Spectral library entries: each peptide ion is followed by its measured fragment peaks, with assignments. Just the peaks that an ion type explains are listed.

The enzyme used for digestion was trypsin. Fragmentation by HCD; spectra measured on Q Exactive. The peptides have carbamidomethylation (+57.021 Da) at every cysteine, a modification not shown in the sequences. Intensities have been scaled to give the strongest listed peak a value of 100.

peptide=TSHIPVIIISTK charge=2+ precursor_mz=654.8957
110.071 44 Imm-H
129.102 17 y1-H2O
130.086 6 y1-NH3
147.112 15 y1
169.132 8 PV-CO internal
173.128 6 IS-CO internal
197.127 19 PV internal
199.180 3 II-CO internal
201.123 4 IS internal
223.154 22 HI-CO internal
225.098 6 SH internal
227.174 6 II internal
248.159 4 y2
251.149 18 HI internal
308.134 36 b3-H2O
310.211 24 IPV internal
326.144 100 b3
335.191 12 y3
338.180 3 SHI internal
411.233 13 a4
423.295 23 IPVI internal
439.228 17 b4
448.275 11 y4
536.379 10 PVIII internal
561.355 7 y5
748.426 3 b7
861.506 3 b8
870.562 66 y8
983.637 6 y9
Confidence: near certain, 99%

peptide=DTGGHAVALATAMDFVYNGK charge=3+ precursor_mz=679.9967
104.053 23 Imm-M
110.071 39 Imm-H
120.081 100 Imm-F
129.102 58 y1-H2O
130.086 15 y1-NH3
136.076 62 Imm-Y
143.118 14 AV-CO internal
145.097 21 AT-CO internal
147.112 33 y1
155.081 23 AT-H2O internal
157.133 21 AL-CO internal
159.076 15 TG internal
171.113 12 AV internal
173.092 23 AT internal
185.128 10 AL internal
186.124 14 y2-H2O
189.087 10 a2
204.134 31 y2
235.107 18 DF-CO internal
247.074 18 MD internal
263.102 20 DF internal
284.196 13 VAL internal
301.152 22 y3-NH3
318.112 10 AMD internal
318.177 42 y3
362.171 15 DFV internal
394.141 14 MDF internal
464.212 14 y4-NH3
468.182 11 b5
481.239 57 y4
488.741 19 b11-H2O(2+)
524.265 17 b12-H2O(2+)
539.218 24 b6
580.307 23 y5
638.289 29 b7
709.325 72 b8
727.376 19 y6
822.407 38 b9
842.404 29 y7
893.444 26 b10
973.441 17 y8
976.477 20 b11-H2O
Confidence: near certain, 99%

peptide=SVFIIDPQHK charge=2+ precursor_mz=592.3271
110.071 18 Imm-H
120.081 100 Imm-F
129.103 9 y1-H2O
147.113 6 y1
159.112 87 a2
187.107 48 b2
226.119 7 PQ internal
233.164 48 FI-CO internal
261.159 17 FI internal
266.159 19 y2-H2O
284.170 32 y2
334.176 38 b3
363.178 10 PQH internal
369.202 5 y6(2+)
395.204 4 y3-NH3
447.258 4 b4
491.271 7 y4-H2O
499.277 3 y8(2+)
509.281 83 y4
624.305 13 y5
737.390 39 y6
850.473 10 y7
997.540 11 y8
Confidence: near certain, 99%

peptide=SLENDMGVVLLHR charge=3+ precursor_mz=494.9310
102.055 6 Imm-E
104.053 7 Imm-M
110.071 15 Imm-H
158.092 3 y1-NH3
173.128 100 a2
175.118 23 y1
201.122 15 b2
230.076 5 ND internal
251.149 3 LH internal
288.137 2 MGV internal
295.150 4 y2-NH3
304.095 2 DMG internal
312.177 11 y2
319.210 3 y5(2+)
341.108 11 END-H2O internal
359.119 4 END internal
418.139 2 NDMG internal
425.260 14 y3
462.773 2 y8(2+)
538.345 21 y4
637.413 20 y5
736.475 4 y6
793.501 20 y7
924.533 4 y8
1039.566 2 y9
Confidence: near certain, 99%